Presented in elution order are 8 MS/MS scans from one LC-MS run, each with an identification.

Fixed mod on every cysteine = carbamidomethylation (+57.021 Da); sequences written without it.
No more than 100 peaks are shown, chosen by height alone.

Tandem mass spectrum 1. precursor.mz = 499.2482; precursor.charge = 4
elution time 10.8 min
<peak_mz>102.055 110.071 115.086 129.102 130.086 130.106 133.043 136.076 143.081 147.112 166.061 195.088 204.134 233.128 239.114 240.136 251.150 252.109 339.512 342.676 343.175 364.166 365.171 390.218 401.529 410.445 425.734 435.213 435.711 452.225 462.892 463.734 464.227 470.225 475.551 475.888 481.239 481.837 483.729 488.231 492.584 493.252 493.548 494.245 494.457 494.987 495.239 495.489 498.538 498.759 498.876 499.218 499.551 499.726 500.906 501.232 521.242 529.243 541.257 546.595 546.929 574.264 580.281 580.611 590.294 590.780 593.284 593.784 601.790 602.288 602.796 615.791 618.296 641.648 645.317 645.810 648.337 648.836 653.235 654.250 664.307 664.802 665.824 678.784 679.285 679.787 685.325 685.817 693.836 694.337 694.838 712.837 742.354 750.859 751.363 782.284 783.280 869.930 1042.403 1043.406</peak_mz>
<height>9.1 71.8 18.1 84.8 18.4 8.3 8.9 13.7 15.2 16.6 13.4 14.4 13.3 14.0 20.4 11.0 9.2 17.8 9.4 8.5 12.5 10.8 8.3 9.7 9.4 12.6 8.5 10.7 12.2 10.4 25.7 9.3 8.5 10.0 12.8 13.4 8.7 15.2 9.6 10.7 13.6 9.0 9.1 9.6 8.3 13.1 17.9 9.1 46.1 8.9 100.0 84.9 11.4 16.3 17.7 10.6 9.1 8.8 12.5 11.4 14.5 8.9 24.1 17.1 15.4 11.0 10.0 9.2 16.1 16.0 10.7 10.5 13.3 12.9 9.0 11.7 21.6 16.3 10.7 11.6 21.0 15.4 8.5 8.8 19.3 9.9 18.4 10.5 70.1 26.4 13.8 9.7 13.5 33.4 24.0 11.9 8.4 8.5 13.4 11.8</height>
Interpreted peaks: 339.512 y8+++; 601.790 y10++; 401.529 y10+++; 645.317 y11++; 693.836 y12++; 462.892 y12+++; 750.859 y13++; 500.906 y13+++; 546.595 y14+++; 580.281 y15+++; 641.648 y17+++; 143.081 b2+; 593.284 y10-NH3++; 685.325 y12-NH3++; 742.354 y13-NH3++; 590.294 b6-H2O+; 115.086 a2+; 494.987 p-NH3++++; 102.055 Imm-E; 110.071 Imm-H; 133.043 Imm-C(cam); 495.239 p-NH3++++ isotope; 495.489 p-NH3++++ 2nd isotope; 546.929 y14+++ isotope; 580.611 y15+++ isotope; 593.784 y10-NH3++ isotope; 602.288 y10++ isotope; 694.337 y12++ isotope; 694.838 y12++ 2nd isotope; 751.363 y13++ isotope
Putative peptide: AALTHNPSGEGSRPCRQR
Certainty: 0.99

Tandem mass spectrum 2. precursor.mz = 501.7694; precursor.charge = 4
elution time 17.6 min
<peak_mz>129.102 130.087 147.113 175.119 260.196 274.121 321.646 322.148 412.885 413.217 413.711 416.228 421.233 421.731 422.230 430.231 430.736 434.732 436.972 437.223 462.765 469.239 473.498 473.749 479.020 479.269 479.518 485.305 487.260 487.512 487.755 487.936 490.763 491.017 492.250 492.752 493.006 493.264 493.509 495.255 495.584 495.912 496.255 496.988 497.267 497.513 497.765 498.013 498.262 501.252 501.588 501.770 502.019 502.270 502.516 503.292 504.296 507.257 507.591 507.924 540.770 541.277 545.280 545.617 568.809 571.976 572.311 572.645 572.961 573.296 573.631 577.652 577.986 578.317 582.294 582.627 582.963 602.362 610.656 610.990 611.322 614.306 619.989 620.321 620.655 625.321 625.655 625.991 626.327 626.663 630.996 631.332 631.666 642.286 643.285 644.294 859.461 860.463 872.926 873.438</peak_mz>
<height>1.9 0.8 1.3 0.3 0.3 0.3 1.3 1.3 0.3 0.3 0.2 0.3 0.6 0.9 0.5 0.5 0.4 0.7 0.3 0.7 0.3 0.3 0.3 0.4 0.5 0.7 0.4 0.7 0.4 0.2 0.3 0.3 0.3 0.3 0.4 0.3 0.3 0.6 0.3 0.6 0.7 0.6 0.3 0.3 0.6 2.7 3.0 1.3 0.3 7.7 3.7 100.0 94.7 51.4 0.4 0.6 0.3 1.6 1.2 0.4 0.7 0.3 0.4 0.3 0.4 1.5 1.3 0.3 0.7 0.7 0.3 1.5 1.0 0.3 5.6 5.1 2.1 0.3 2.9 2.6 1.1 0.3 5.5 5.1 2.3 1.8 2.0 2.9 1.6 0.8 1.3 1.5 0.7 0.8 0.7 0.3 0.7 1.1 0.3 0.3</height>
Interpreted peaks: 147.113 y1+; 260.196 y2+; 485.305 y4+; 462.765 y8++; 568.809 y10++; 577.652 y16+++; 630.996 y17+++; 473.498 y17++++; 274.121 b2+; 434.732 b8++; 540.770 b10++; 412.885 b11+++; 507.257 b14+++; 872.926 b16++; 582.294 b16+++; 619.989 b17+++; 129.102 y1-H2O+; 130.087 y1-NH3+; 497.267 p-H2O++++; 497.513 p-NH3++++; 501.770 p++++; 413.217 b11+++ isotope; 473.749 y17++++ isotope; 497.765 p-NH3++++ isotope; 498.013 p-NH3++++ 2nd isotope; 498.262 p-NH3++++ 3rd isotope; 502.019 p++++ isotope; 502.270 p++++ 2nd isotope; 502.516 p++++ 3rd isotope; 507.591 b14+++ isotope; 507.924 b14+++ 2nd isotope; 541.277 b10++ isotope; 577.986 y16+++ isotope; 578.317 y16+++ 2nd isotope; 582.627 b16+++ isotope; 582.963 b16+++ 2nd isotope; 620.321 b17+++ isotope; 620.655 b17+++ 2nd isotope; 631.332 y17+++ isotope; 631.666 y17+++ 2nd isotope
Putative peptide: LCGGRPARPDRGPEPQLK
Certainty: 0.99

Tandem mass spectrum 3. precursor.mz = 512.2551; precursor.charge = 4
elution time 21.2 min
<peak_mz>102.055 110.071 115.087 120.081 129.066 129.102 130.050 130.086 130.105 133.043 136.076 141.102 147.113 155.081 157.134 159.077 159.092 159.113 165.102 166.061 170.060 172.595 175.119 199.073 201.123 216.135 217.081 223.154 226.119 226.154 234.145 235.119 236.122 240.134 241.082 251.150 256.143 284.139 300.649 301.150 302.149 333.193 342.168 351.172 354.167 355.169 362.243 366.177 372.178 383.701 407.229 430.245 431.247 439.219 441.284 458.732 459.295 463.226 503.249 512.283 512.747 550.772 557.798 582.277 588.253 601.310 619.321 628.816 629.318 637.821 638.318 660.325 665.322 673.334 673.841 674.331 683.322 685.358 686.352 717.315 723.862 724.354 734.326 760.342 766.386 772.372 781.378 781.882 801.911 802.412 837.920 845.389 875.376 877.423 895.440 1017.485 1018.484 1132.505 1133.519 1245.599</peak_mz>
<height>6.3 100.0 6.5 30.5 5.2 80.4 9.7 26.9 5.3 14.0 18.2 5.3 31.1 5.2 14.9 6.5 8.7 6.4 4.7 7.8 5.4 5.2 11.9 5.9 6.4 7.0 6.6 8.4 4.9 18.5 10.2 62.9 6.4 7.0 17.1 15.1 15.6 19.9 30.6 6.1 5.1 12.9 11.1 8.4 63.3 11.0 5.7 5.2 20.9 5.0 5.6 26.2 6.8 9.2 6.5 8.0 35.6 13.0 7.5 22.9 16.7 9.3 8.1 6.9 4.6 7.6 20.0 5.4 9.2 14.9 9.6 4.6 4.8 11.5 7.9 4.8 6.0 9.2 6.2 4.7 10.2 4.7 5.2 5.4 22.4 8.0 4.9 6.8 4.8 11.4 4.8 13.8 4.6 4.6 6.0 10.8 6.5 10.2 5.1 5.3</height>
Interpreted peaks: 147.113 y1+; 333.193 y2+; 430.245 y3+; 802.412 y6+; 557.798 y9++; 637.821 y10++; 673.334 y11++; 723.862 y12++; 781.378 y13++; 837.920 y14++; 235.119 b2+; 372.178 b3+; 300.649 b5++; 351.172 b6++; 772.372 b7+; 129.102 y1-H2O+; 130.086 y1-NH3+; 628.816 y10-H2O++; 354.167 b3-H2O+; 582.277 b5-H2O+; 683.322 b6-H2O+; 342.168 b6-H2O++; 199.073 internal DT-H2O; 217.081 internal DT; 223.154 internal HL-CO; 226.154 internal KP; 251.150 internal HL; 256.143 internal PW-CO; 284.139 internal PW; 366.177 internal HLD; 102.055 Imm-E; 110.071 Imm-H; 133.043 Imm-C(cam); 159.092 Imm-W; 130.105 y1-H2O+ isotope; 236.122 b2+ isotope; 301.150 b5++ isotope; 355.169 b3-H2O+ isotope; 431.247 y3+ isotope; 638.318 y10++ isotope; 673.841 y11++ isotope; 781.882 y13++ isotope
Putative peptide: HPHLDTACGVRDEKPWK
Certainty: 0.99

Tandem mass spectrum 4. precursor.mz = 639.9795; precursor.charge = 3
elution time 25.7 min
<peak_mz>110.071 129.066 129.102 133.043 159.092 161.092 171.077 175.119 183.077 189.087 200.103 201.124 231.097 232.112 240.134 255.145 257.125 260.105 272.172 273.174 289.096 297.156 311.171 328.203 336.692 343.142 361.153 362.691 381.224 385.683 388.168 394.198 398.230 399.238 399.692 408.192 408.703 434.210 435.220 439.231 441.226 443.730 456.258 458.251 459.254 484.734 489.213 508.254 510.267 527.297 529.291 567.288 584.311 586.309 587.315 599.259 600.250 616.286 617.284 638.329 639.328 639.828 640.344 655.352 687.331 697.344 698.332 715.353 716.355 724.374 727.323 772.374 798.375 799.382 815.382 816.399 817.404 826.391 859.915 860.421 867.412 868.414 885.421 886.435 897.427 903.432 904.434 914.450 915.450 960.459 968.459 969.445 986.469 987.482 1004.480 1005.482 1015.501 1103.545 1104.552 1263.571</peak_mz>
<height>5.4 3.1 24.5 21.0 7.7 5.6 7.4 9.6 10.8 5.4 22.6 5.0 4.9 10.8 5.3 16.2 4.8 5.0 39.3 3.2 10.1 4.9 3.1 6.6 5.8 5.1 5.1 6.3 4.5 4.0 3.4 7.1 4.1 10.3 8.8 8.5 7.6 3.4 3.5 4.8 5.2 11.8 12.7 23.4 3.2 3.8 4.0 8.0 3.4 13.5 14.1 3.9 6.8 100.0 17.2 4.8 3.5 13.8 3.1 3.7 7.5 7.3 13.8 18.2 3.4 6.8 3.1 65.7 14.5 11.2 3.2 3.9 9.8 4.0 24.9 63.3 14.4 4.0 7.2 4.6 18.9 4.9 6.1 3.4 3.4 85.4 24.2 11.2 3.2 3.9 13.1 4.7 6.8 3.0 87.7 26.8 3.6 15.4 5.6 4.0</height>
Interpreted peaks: 175.119 y1+; 272.172 y2+; 458.251 y3+; 529.291 y4+; 586.309 y5+; 715.353 y6+; 816.399 y7+; 408.703 y7++; 903.432 y8+; 1004.480 y9+; 1103.545 y10+; 1263.571 y11+; 859.915 y16++; 200.103 b2+; 328.203 b3+; 399.238 b4+; 527.297 b5+; 584.311 b6+; 655.352 b7+; 815.382 b8+; 408.192 b8++; 914.450 b9+; 1015.501 b10+; 508.254 b10++; 255.145 y2-NH3+; 441.226 y3-NH3+; 697.344 y6-H2O+; 698.332 y6-NH3+; 885.421 y8-H2O+; 986.469 y9-H2O+; 183.077 b2-NH3+; 311.171 b3-NH3+; 381.224 b4-H2O+; 510.267 b5-NH3+; 567.288 b6-NH3+; 638.329 b7-NH3+; 897.427 b9-NH3+; 129.066 internal GA; 161.092 internal TS-CO; 171.077 internal TS-H2O; 189.087 internal TS; 201.124 internal VT; 231.097 internal TE; 232.112 internal CV-CO; 257.125 internal AQG; 260.105 internal CV; 289.096 internal GAC; 343.142 internal CVT-H2O; 361.153 internal CVT; 388.168 internal GACV; 456.258 internal QKAQ; 133.043 Imm-C(cam); 159.092 Imm-W; 273.174 y2+ isotope; 459.254 y3+ isotope; 587.315 y5+ isotope; 716.355 y6+ isotope; 817.404 y7+ isotope; 860.421 y16++ isotope; 904.434 y8+ isotope; 915.450 b9+ isotope; 1005.482 y9+ isotope; 1104.552 y10+ isotope
Putative peptide: AQKAQGACVTSTEGAWPR
Certainty: 0.99

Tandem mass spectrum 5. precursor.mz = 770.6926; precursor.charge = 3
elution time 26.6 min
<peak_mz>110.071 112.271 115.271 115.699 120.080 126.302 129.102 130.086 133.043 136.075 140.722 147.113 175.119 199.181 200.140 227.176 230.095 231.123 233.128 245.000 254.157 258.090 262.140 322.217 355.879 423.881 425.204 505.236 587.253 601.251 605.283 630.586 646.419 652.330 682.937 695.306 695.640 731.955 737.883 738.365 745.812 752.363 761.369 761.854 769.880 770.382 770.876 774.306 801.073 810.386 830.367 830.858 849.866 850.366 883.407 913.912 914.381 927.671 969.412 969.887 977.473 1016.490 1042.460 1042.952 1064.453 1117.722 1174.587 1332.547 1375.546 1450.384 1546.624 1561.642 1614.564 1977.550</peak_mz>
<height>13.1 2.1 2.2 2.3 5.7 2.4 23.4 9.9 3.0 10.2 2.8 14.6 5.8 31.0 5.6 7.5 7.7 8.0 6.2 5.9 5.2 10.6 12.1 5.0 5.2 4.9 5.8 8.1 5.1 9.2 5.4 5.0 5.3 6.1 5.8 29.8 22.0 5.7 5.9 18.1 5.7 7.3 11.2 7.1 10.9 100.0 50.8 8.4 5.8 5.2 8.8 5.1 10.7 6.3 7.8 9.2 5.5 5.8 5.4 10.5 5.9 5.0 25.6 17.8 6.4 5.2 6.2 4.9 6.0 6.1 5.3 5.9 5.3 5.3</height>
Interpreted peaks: 147.113 y1+; 262.140 y2+; 425.204 y3+; 652.330 y5+; 883.407 y7+; 745.812 y11++; 1561.642 y12+; 849.866 y13++; 913.912 y14++; 1042.460 y16++; 695.306 y16+++; 227.176 b2+; 129.102 y1-H2O+; 130.086 y1-NH3+; 199.181 a2+; 110.071 Imm-H; 120.080 Imm-F; 133.043 Imm-C(cam); 136.075 Imm-Y; 695.640 y16+++ isotope; 850.366 y13++ isotope
Putative peptide: IIPCKHAFCYHCANLYDK
Certainty: 0.99

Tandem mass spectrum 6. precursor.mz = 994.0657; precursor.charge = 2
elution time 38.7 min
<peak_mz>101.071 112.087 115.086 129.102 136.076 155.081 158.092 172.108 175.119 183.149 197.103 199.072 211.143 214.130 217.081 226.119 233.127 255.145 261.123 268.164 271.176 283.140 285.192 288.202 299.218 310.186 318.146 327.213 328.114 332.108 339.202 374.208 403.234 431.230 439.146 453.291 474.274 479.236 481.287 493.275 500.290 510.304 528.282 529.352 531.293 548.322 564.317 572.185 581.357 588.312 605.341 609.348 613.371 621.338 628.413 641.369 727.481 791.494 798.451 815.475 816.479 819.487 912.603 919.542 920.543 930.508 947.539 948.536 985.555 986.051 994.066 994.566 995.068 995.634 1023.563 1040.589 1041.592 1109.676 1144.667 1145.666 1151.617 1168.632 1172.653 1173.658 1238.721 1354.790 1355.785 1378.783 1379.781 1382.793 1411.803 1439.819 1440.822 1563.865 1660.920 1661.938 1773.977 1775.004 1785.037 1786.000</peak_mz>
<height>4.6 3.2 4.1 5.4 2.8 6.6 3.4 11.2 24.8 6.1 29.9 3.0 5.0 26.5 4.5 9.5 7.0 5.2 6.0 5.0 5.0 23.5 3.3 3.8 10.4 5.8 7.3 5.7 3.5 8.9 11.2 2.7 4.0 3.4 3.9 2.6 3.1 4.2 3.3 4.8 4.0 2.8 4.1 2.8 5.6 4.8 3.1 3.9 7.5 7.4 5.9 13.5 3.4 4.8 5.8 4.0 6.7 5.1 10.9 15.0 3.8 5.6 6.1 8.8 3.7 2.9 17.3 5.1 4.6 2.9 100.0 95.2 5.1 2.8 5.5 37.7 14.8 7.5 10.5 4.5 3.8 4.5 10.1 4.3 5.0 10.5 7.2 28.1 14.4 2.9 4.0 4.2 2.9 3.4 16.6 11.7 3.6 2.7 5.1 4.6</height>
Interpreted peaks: 175.119 y1+; 288.202 y2+; 548.322 y4+; 605.341 y5+; 815.475 y7+; 1040.589 y9+; 1168.632 y10+; 641.369 y11++; 1378.783 y12+; 1563.865 y14+; 1660.920 y15+; 1773.977 y16+; 214.130 b2+; 327.213 b3+; 481.287 b5+; 609.348 b6+; 819.487 b8+; 947.539 b9+; 474.274 b9++; 1172.653 b11+; 1382.793 b13+; 1439.819 b14+; 158.092 y1-NH3+; 271.176 y2-NH3+; 531.293 y4-NH3+; 588.312 y5-NH3+; 798.451 y7-NH3+; 1023.563 y9-NH3+; 1151.617 y10-NH3+; 197.103 b2-NH3+; 310.186 b3-NH3+; 930.508 b9-NH3+; 299.218 a3+; 453.291 a5+; 791.494 a8+; 919.542 a9+; 1354.790 a13+; 985.555 p-NH3++; 994.066 p++; 155.081 internal PG; 183.149 internal IP-CO; 211.143 internal IP; 226.119 internal QP; 233.127 internal PY-CO; 261.123 internal PY; 268.164 internal IPG; 283.140 internal PGQ; 318.146 internal GPY; 339.202 internal QPL; 374.208 internal PYL; 431.230 internal LGPY; 493.275 internal PGQPL; 528.282 internal PLGPY; 564.317 internal PLQPQ; 621.338 internal PGQPLQ; 101.071 Imm-Q; 112.087 Imm-R-NH3; 136.076 Imm-Y; 816.479 y7+ isotope; 920.543 a9+ isotope; 948.536 b9+ isotope; 986.051 p-NH3++ isotope; 994.566 p++ isotope; 995.068 p++ 2nd isotope; 1041.592 y9+ isotope; 1173.658 b11+ isotope; 1355.785 a13+ isotope; 1379.781 y12+ isotope; 1440.822 b14+ isotope
Putative peptide: GRIPGQPLQPQPLGPYLR
Certainty: 0.99

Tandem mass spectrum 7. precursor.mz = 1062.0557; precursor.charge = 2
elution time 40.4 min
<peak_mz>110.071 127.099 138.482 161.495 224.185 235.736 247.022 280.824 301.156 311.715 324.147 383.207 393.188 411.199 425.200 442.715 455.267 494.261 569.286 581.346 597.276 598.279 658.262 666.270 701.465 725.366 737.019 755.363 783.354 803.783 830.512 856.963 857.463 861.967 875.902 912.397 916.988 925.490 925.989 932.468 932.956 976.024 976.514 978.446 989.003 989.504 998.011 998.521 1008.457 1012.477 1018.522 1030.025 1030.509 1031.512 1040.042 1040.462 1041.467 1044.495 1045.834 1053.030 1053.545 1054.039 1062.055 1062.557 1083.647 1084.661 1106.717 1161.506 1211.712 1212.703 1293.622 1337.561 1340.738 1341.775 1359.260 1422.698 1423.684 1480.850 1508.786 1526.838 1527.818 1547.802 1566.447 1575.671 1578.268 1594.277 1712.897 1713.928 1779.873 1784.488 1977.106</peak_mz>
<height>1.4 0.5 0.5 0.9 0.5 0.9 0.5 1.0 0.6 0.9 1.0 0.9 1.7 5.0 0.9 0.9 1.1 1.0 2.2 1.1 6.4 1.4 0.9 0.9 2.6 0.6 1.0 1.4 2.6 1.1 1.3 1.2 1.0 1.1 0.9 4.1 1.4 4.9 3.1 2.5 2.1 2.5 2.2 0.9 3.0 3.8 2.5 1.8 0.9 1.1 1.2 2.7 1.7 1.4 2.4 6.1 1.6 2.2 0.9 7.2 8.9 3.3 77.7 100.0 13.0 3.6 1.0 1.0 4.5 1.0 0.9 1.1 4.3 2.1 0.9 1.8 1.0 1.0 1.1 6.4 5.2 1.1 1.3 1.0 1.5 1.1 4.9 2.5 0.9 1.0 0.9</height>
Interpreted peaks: 701.465 y6+; 830.512 y7+; 1083.647 y10+; 1211.712 y11+; 1340.738 y12+; 1526.838 y13+; 1712.897 y14+; 856.963 y14++; 925.490 y15++; 976.024 y16++; 411.199 b4+; 597.276 b5+; 783.354 b6+; 912.397 b7+; 1040.462 b8+; 1293.622 b11+; 875.902 b15++; 932.468 b16++; 989.003 b17++; 916.988 y15-NH3++; 393.188 b4-H2O+; 383.207 a4+; 569.286 a5+; 755.363 a6+; 1053.030 p-H2O++; 1053.545 p-NH3++; 1062.055 p++; 324.147 internal HW; 110.071 Imm-H; 598.279 b5+ isotope; 857.463 y14++ isotope; 925.989 y15++ isotope; 989.504 b17++ isotope; 1041.467 b8+ isotope; 1054.039 p-NH3++ isotope; 1062.557 p++ isotope
Putative peptide: TATHWWEQPGVEARTLLK
Certainty: 0.99

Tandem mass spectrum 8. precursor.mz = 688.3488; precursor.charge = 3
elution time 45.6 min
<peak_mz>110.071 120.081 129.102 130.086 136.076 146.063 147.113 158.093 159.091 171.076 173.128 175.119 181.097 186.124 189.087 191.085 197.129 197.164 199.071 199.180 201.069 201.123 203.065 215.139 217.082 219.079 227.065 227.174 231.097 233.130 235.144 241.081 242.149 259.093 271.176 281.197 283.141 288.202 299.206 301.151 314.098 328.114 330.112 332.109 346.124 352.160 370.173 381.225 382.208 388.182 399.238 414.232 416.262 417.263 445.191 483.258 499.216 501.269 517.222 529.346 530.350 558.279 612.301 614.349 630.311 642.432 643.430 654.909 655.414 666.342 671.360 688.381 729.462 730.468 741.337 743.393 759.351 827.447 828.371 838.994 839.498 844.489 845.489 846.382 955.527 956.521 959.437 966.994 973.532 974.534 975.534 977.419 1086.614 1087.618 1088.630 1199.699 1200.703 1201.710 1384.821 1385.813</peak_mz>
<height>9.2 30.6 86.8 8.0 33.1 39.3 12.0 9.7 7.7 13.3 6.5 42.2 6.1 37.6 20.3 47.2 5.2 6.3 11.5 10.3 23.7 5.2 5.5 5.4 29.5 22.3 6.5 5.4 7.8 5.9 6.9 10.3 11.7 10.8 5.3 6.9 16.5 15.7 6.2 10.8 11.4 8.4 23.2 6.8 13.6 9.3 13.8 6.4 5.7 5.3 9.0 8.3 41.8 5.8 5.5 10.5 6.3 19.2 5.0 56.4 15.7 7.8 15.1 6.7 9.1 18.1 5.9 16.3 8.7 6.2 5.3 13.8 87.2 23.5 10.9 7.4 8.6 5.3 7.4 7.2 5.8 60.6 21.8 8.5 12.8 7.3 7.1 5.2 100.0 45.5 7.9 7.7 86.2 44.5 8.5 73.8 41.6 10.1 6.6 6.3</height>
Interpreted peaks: 175.119 y1+; 288.202 y2+; 416.262 y3+; 529.346 y4+; 642.432 y5+; 729.462 y6+; 844.489 y7+; 973.532 y8+; 1086.614 y9+; 1199.699 y10+; 1384.821 y12+; 219.079 b2+; 977.419 b9+; 158.093 y1-NH3+; 271.176 y2-NH3+; 399.238 y3-NH3+; 414.232 y7-NH3++; 955.527 y8-H2O+; 201.069 b2-H2O+; 330.112 b3-H2O+; 191.085 a2+; 173.128 internal SL-CO; 186.124 internal GK; 189.087 internal SE-CO; 199.071 internal SE-H2O; 199.180 internal LI-CO; 201.123 internal SL; 203.065 internal SD; 217.082 internal SE; 227.174 internal LI; 231.097 internal EE-CO; 241.081 internal EE-H2O; 242.149 internal IQ; 259.093 internal EE; 299.206 internal GKL; 301.151 internal DGK; 314.098 internal ESD-H2O; 328.114 internal SEE-H2O; 332.109 internal ESD; 346.124 internal SEE; 388.182 internal SDGK; 445.191 internal IEDS; 417.263 y3+ isotope; 530.350 y4+ isotope; 730.468 y6+ isotope; 845.489 y7+ isotope; 974.534 y8+ isotope; 975.534 y8+ 2nd isotope; 1087.618 y9+ isotope; 1088.630 y9+ 2nd isotope; 1200.703 y10+ isotope; 1201.710 y10+ 2nd isotope; 1385.813 y12+ isotope
Putative peptide: MSEESDGKLIEDSLIQLR
Certainty: 0.99

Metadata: Sample details: run type: standard. Fragmented using HCD. Material: synthetic peptides.